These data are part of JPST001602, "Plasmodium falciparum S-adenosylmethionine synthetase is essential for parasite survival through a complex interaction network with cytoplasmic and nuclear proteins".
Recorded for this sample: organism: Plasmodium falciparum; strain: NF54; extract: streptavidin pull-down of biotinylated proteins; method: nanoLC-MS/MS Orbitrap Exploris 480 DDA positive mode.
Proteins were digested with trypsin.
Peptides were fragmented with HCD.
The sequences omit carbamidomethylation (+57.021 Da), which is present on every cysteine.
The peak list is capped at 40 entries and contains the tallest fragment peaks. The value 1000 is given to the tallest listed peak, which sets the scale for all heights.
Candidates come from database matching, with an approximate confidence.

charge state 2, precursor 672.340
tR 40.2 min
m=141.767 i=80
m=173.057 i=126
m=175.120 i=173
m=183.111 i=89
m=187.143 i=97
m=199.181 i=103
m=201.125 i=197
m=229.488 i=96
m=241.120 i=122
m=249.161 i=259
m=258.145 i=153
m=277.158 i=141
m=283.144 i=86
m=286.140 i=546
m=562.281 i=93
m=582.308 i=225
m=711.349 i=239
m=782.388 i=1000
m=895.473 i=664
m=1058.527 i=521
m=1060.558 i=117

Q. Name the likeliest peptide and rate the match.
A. N(deam)GLYLAEMLYR
Posterior probability: 98%

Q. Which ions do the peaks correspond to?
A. 173.057 b2+ | 175.120 y1+ | 249.161 internal-LY-CO | 258.145 a3+ | 277.158 internal-LY | 286.140 b3+ | 562.281 b5+ | 582.308 y4+ | 711.349 y5+ | 782.388 y6+ | 895.473 y7+ | 1058.527 y8+

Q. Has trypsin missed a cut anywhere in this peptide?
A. The peptide contains none.